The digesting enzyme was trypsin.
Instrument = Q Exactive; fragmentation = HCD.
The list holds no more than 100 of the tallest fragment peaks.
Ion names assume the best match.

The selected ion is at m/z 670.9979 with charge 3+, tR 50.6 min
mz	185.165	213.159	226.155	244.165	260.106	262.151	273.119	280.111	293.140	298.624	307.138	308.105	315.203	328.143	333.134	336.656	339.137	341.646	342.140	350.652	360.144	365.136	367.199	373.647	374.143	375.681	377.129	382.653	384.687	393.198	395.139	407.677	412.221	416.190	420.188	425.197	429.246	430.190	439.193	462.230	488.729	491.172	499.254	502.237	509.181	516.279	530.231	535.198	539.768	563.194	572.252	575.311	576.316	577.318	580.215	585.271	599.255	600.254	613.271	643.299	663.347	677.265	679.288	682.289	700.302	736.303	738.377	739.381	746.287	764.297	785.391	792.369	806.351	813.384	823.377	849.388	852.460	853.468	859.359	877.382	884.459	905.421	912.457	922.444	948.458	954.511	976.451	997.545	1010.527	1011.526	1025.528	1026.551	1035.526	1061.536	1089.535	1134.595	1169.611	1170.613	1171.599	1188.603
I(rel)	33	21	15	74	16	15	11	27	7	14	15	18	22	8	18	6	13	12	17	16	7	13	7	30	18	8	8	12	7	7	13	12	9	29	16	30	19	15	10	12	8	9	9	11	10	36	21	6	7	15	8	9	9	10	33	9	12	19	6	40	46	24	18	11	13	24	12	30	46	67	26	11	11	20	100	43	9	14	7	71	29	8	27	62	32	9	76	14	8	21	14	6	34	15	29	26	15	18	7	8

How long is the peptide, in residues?
18 residues.

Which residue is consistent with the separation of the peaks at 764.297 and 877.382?
It works out to 113.085, which fits leucine or isoleucine (L/I) (residue mass 113.084).

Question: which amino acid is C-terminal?
The residue is lysine (K).

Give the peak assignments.
y2 at 244.17, y3 at 315.20, y4 at 429.25, y5 at 516.28, y6 at 663.35, y7 at 823.38, y8 at 922.44, y9 at 1035.53, y10 at 1134.60, b4 at 416.19, b5 at 530.23, b6 at 677.27, b6 2+ at 339.14, b7 at 764.30, b7 2+ at 382.65, b8 at 877.38, b8 2+ at 439.19, b9 at 976.45, b9 2+ at 488.73, b10 at 1089.54, b11 at 1188.60, y2-H2O at 226.16, y4-NH3 at 412.22, y5-NH3 at 499.25, y7-NH3 at 806.35, y8-NH3 at 905.42, b6-CH4SO at 613.27, b7-CH4SO at 700.30, b7-H2O at 746.29, b7-H2O 2+ at 373.65, b7-NH3 2+ at 374.14, b8-CH4SO at 813.38, b8-H2O 2+ at 430.19, b9-CH4SO at 912.46, a5 at 502.24, a7 at 736.30, a8 at 849.39, a9 at 948.46, a10 at 1061.54, int(IV-CO) at 185.17, int(IV) at 213.16, int(VC(cam)) at 260.11, int(SNA) at 273.12, int(C(cam)F-CO) at 280.11, int(C(cam)F) at 308.11, int(C(cam)FS-H2O) at 377.13, int(C(cam)FS) at 395.14, int(FSNA) at 420.19, int(C(cam)FSN) at 509.18

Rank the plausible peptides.
1. GSRDNM(ox)SIVLVC(cam)FSNAPK - near certain, 99%

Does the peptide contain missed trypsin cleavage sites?
1 (after R3).

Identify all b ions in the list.
b4, b5, b6, b7, b8, b9, b10 and b11.

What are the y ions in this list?
y2, y3, y4, y5, y6, y7, y8, y9 and y10.